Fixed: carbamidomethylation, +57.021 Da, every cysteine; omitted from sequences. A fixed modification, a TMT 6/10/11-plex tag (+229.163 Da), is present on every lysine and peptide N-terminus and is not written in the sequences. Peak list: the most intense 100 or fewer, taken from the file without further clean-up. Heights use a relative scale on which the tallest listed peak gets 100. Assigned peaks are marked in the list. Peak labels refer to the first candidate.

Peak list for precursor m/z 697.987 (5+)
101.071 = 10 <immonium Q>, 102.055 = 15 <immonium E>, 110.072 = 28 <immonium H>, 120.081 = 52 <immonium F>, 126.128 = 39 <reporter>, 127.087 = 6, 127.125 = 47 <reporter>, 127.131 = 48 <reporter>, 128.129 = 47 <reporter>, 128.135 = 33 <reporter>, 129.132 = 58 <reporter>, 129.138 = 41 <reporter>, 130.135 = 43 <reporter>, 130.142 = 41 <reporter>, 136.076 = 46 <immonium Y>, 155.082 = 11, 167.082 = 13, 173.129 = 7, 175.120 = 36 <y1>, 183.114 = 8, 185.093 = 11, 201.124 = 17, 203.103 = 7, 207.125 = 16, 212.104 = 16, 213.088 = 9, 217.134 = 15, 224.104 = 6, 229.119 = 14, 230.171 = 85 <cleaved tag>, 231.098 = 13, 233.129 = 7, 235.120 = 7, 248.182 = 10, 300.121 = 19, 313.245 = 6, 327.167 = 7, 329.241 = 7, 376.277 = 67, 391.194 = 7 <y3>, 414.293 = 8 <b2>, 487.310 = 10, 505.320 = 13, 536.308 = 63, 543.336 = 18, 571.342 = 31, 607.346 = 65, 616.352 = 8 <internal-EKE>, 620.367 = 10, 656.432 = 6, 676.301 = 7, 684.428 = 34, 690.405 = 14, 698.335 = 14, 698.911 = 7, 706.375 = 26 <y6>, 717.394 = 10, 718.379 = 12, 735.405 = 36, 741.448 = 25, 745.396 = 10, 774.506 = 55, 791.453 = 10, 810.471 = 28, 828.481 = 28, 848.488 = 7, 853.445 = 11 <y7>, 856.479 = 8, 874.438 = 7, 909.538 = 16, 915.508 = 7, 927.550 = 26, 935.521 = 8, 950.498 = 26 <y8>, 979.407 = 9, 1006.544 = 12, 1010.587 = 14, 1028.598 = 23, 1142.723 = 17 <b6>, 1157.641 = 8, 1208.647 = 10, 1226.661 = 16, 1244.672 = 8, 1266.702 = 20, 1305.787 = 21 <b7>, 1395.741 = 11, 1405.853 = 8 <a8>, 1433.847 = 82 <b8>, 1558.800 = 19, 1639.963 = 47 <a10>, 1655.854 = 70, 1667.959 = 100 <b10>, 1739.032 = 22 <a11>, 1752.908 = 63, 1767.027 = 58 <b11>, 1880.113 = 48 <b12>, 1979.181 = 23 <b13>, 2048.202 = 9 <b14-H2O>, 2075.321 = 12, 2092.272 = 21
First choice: AIIEKEYQPHVIVSTTGPNPFTTLTDR (confidence 98%)
Molecular formula: C152[13C]8H255N37[15N]2O47; Calculated mass: 3484.8972 Da; Cleavages seen: 13 of 26; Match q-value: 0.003; Taxon: Homo sapiens; Residues whose order the peaks leave open: A1-I2, I3-E6, P9-H10, S14-N19, T22-L24, T25-D26

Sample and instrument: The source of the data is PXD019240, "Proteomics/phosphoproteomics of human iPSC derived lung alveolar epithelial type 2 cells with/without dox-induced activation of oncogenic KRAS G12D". Sample organism: Homo sapiens. Protein cleavage by trypsin. For these measurements the instrument was Q Exactive HF-X. Peaks come from MaxQuant's processed lists, in which most multiply charged fragments are given as 1+.